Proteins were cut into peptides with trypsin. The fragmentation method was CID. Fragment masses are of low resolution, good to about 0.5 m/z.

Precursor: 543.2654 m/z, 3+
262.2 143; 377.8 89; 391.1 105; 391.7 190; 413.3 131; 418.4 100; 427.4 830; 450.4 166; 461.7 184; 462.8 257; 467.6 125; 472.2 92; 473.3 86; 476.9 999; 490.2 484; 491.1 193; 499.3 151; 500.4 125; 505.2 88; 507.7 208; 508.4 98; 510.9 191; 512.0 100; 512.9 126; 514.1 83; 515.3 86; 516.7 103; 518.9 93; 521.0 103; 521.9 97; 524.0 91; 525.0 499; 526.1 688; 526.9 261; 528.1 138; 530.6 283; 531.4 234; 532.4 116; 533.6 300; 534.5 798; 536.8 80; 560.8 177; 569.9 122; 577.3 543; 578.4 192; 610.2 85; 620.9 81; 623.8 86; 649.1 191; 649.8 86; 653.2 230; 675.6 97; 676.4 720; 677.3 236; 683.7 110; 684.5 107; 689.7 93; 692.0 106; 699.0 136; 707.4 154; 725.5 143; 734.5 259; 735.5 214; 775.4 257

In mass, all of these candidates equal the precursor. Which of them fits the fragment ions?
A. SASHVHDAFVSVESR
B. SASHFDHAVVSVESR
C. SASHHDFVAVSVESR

Chosen: B (SASHFDHAVVSVESR).

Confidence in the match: almost certain, 99%
Ions assigned: y2 = 262.2, b7^2 = 391.7, b8^2 = 427.4, b9^2 = 476.9, y4 = 490.2, y4 13C = 491.1, b10^2 = 526.1, b11^2 = 569.9, y5 = 577.3, y5 13C = 578.4, y6 = 676.4, y6 13C = 677.3, y12^2 = 692.0, y7 = 775.4